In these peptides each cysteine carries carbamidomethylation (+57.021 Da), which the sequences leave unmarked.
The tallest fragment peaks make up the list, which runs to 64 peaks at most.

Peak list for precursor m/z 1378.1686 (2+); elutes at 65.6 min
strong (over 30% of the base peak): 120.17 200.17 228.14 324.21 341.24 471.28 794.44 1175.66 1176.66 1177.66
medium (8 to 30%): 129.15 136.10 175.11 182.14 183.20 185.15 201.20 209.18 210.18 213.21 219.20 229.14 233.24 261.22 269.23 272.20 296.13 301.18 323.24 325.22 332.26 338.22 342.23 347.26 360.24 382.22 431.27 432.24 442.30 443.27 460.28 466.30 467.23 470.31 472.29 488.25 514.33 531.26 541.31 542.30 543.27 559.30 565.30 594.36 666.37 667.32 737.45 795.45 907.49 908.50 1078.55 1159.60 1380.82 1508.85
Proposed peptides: {"QVLFALSSDDGDQGFPGNLGATVQYR": "99%"}
Modifications: none
Chemical formula: C121H183N33O41
Error: -0.8 ppm
Intensity explained: 56%
Bonds covered: 14 of 25
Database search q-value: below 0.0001
Organism: Escherichia coli
Fragment annotation: 120.17 = immonium F; 136.10 = immonium Y; 175.11 = y1; 200.17 = a2; 210.18 = b2-H2O; 228.14 = b2; 323.24 = b3-H2O; 324.21 = b3-NH3; 338.22 = y2; 341.24 = b3; 460.28 = a4; 466.30 = y3; 467.23 = y3 iso1; 470.31 = b4-H2O; 471.28 = b4-NH3; 488.25 = b4; 531.26 = a5; 541.31 = b5-H2O; 542.30 = b5-NH3; 543.27 = b5-NH3 iso1; 559.30 = b5; 565.30 = y4; 666.37 = y5; 667.32 = y5 iso1; 737.45 = y6; 794.44 = y7; 907.49 = y8; 908.50 = y8 iso1; 1078.55 = y10; 1175.66 = y11

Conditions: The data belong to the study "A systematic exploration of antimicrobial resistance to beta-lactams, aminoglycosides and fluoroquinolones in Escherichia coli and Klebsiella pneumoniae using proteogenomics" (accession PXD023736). Organism of origin: Escherichia coli. Proteolytic enzyme: trypsin. Precursors were fragmented using HCD; instrument: Orbitrap Fusion Lumos. Low-resolution MS/MS; allow 0.5 m/z on fragment masses.